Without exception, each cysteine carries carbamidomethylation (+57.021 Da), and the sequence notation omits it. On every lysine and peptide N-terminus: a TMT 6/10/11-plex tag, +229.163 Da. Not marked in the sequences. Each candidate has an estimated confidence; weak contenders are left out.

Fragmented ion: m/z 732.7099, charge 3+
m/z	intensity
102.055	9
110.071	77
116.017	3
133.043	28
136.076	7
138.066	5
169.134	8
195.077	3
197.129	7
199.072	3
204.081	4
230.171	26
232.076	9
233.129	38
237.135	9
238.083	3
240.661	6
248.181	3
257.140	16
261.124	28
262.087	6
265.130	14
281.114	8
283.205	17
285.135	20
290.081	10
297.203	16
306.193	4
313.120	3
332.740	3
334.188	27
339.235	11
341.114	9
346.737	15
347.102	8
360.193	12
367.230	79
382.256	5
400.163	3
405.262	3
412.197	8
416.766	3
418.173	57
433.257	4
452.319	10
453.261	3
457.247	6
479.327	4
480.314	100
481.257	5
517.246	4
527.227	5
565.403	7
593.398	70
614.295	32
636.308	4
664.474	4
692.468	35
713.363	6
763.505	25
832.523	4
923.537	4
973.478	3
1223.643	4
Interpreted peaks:
  281.11 y2
  418.17 y3
  517.25 y4
  614.30 y5
  713.36 y6
  973.48 y8
  367.23 b1
  480.31 b2
  240.66 b2^2+
  593.40 b3
  297.20 b3^2+
  692.47 b4
  346.74 b4^2+
  763.51 b5
  382.26 b5^2+
  923.54 b6
  1223.64 b9
  400.16 y3-H2O
  339.24 a1
  452.32 a2
  565.40 a3
  664.47 a4
  169.13 internal-VP-CO
  197.13 internal-VP
  204.08 internal-AC-CO
  232.08 internal-AC
  233.13 internal-PY-CO
  237.14 internal-VH
  257.14 internal-HF-CO
  261.12 internal-PY
  262.09 internal-CE-CO
  285.14 internal-HF
  290.08 internal-CE
  334.19 internal-PVH
  347.10 internal-CEG
  360.19 internal-PYV
  433.26 internal-VPVH
  457.25 internal-PYVP
  481.26 internal-PVHF
  102.06 Imm-E
  110.07 Imm-H
  133.04 Imm-C(cam)
  136.08 Imm-Y
  230.17 cleaved tag
Proposed sequence: HIIVACEGNPYVPVHFD
Confidence in the match: 99%
Other possibilities: none found
Mods: only the fixed ones
Error: +1.9 ppm

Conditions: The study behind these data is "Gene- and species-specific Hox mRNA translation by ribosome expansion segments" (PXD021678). This one is from Mus musculus. 4xS1m aptamer RNA affinity pulldown from cryomilled lysates, RNase A elution, reduction/alkylation, trypsin digestion, C18 desalting, TMT 6plex labelling; nano-UPLC C18 180 min gradient, Orbitrap Elite data-dependent top-15 HCD. Conditions of this sample: strain: C3H/10T1/2; material: cell lysate; extract: 4xS1m aptamer RNA pulldown, RNase A eluate. The peptides come from proteins digested with trypsin. Setup: LTQ Orbitrap Elite, HCD.